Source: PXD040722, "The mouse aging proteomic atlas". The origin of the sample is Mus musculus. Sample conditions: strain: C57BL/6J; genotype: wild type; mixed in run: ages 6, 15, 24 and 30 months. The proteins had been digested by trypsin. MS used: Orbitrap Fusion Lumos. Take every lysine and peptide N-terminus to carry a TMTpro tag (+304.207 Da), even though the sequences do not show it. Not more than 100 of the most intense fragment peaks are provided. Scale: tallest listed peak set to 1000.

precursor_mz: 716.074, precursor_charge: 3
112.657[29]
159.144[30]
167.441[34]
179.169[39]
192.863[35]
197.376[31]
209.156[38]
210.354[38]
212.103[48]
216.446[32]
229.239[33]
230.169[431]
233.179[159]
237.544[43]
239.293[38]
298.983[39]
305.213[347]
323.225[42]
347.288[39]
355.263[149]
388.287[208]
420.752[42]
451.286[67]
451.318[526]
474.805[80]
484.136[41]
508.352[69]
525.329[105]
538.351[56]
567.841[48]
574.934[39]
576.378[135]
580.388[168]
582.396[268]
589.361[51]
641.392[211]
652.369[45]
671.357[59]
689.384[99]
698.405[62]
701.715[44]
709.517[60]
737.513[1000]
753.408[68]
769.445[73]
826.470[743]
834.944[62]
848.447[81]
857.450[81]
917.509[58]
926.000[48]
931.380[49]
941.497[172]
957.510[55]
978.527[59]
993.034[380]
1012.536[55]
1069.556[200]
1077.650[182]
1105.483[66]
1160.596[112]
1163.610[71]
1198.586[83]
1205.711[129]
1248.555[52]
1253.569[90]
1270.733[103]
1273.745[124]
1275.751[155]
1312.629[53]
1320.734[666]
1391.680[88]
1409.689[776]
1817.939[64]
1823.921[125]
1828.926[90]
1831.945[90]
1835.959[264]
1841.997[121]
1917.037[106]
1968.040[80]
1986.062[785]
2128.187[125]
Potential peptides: {"KPNEGADGQW[+3.9949]K": "high, 90%"}
Chemical formula: C76[13C]21H155N19[15N]6O28 | Cleavages seen: 10 of 10 | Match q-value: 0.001 | Source protein: SERPINE1 mRNA-binding protein 1 (Serbp1, Q9CY58)
Fragment annotation:
y1: 451.32
y2: 641.39
y3: 769.45
y4: 826.47
y5: 941.50
y6: 1012.54
y7: 1069.56
y8: 1198.59
y9: 1312.63
y10: 1409.69
b1: 737.51
b3²⁺: 474.81
b4: 1077.65
b5²⁺: 567.84
b6: 1205.71
b7: 1320.73
b8²⁺: 689.38
b9²⁺: 753.41
b10²⁺: 848.45
y10-H2O: 1391.68
a1: 709.52
PN internal: 212.10
intact tag: 305.21